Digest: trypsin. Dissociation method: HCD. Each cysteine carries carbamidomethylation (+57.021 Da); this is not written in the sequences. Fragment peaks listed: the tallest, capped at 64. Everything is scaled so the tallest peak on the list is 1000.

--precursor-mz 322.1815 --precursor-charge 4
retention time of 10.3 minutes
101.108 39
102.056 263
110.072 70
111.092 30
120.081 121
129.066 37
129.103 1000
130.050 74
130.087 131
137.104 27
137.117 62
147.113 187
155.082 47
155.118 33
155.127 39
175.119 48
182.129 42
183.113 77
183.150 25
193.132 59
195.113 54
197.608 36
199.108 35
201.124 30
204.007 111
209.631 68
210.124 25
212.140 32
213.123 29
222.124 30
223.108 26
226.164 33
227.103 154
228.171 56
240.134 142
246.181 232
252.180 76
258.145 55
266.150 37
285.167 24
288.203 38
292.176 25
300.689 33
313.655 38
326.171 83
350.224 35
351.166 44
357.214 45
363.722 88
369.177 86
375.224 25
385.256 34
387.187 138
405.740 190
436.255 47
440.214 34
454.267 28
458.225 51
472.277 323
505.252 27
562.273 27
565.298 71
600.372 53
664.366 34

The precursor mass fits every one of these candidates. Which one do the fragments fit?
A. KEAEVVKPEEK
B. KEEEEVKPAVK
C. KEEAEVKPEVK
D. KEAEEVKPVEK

Answer: C

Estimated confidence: 99%
Fragment assignments:
y1 +K	147.113
y2 +V	246.181
y3 +E	375.224
y4 +P	472.277
y5 +K	600.372
y5²⁺	300.689
y6²⁺ +V	350.224
b2 +KE	258.145
b3 +E	387.187
b4 +A	458.225
y1-H2O	129.103
y1-NH3	130.087
y2-H2O	228.171
y3-H2O	357.214
y4-H2O	454.267
y5-NH3²⁺	292.176
y7-H2O²⁺	405.740
b2-H2O	240.134
b3-H2O	369.177
b4-H2O	440.214
a1	101.108
internal PEV	326.171
immonium E	102.056